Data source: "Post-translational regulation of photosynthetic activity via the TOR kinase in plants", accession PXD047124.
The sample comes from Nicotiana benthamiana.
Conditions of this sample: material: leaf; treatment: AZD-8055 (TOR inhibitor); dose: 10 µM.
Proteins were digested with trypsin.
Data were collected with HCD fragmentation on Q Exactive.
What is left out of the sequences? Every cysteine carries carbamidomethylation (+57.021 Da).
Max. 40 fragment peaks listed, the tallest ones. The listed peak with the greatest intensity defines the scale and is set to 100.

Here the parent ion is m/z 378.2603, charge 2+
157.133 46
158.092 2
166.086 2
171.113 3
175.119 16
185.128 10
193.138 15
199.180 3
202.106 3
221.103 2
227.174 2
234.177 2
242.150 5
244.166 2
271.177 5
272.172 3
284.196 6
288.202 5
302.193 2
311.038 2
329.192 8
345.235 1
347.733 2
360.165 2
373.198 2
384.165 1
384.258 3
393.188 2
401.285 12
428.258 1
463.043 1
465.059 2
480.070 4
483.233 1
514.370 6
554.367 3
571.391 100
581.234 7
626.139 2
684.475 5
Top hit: ALGLLLR
Confidence: favoured, 70%
Alternative assignments: ALGIILR - outside chance, 25%
I/L variants: identical fragment masses.
Peak labels, taking the likeliest candidate: {"157.133": "a2", "158.092": "y1-NH3", "171.113": "int(LG)", "175.119": "y1", "185.128": "b2", "199.180": "int(LL-CO)", "227.174": "int(LL)", "242.150": "b3", "271.177": "y2-NH3", "284.196": "int(LGL)", "288.202": "y2", "384.258": "y3-NH3", "401.285": "y3", "514.370": "y4", "554.367": "y5-NH3", "571.391": "y5", "684.475": "y6"}